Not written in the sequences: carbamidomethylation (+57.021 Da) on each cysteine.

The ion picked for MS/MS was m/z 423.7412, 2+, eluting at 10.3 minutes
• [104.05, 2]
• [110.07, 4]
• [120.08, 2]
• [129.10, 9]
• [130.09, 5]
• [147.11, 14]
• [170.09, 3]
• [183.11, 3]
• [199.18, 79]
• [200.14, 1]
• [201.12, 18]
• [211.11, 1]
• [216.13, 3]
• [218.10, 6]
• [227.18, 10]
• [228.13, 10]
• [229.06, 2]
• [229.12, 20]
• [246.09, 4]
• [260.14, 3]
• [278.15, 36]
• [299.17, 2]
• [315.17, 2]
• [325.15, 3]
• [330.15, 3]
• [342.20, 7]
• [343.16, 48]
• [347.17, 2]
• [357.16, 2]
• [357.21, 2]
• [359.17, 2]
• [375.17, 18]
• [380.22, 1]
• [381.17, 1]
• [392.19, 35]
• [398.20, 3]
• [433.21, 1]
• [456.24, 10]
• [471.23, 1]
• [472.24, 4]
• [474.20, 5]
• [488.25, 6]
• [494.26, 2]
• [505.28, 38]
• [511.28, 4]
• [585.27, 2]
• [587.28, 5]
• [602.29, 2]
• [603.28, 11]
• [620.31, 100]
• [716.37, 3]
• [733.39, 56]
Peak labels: imm(M) 104.05, y1-H2O 129.10, y1-NH3 130.09, y1 147.11, a2 199.18, int. LN-CO 200.14, int. LD-CO 201.12, int. NM-CO 218.10, b2 227.18, int. LN 228.13, int. LD 229.12, int. NM 246.09, y2-H2O 260.14, y2 278.15, b3 342.20, int. DLN 343.16, int. LNM 359.17, y3-NH3 375.17, y3 392.19, int. LDLN 456.24, int. DLNM 474.20, y4-NH3 488.25, y4 505.28, y5-H2O 602.29, y5-NH3 603.28, y5 620.31, y6-NH3 716.37, y6 733.39
Peptide matches:
1) LLDLNMK, probability 99%
Explained intensity: 90%
Cleavages seen: 6 of 6
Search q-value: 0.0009

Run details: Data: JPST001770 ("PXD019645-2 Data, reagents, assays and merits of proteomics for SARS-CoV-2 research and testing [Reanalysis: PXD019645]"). Protein digestion was performed with trypsin. Data acquired on Orbitrap Fusion Lumos.